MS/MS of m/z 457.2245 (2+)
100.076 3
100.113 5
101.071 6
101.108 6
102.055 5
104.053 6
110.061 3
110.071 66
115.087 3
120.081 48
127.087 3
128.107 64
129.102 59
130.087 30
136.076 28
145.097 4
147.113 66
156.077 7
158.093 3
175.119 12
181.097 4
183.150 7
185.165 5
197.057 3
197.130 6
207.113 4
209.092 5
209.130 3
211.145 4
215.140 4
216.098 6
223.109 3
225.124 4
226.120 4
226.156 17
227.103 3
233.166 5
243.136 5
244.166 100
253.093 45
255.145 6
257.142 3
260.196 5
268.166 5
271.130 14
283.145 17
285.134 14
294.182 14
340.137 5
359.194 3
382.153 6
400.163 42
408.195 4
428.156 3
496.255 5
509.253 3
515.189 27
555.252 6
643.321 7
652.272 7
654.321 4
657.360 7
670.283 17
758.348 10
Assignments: 147.113 -> y1, 244.166 -> y2, 359.194 -> y3, 496.255 -> y4, 643.321 -> y5, 758.348 -> y6, 271.130 -> b2, 555.252 -> b4, 670.283 -> b5, 129.102 -> y1-H2O, 130.087 -> y1-NH3, 226.156 -> y2-H2O, 652.272 -> b5-H2O, 128.107 -> a1, 243.136 -> a2, 253.093 -> int HD, 257.142 -> int FH-CO, 285.134 -> int FH, 400.163 -> int DFH, 515.189 -> int DFHD, 101.108 -> immonium K, 110.071 -> immonium H, 120.081 -> immonium F
Suggested sequence: [Acetyl]-IDFHDPK [fairly high, 90%]
Mods: acetylation on the N-terminus
Chemical formula: C42H60N10O13
Error: +0.3 ppm
Explained intensity: 74%
Cleavages seen: 6 of 6
Residues the ladder does not order: none

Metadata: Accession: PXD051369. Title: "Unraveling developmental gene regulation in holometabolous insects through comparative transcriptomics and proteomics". Origin (species): Bombyx mori. Recorded for this sample: material: whole animal; time: pupa, day 3 post-pupation; stage: pupa. Digest: trypsin. The instrument in this experiment was Orbitrap Exploris 480; ions were fragmented by HCD.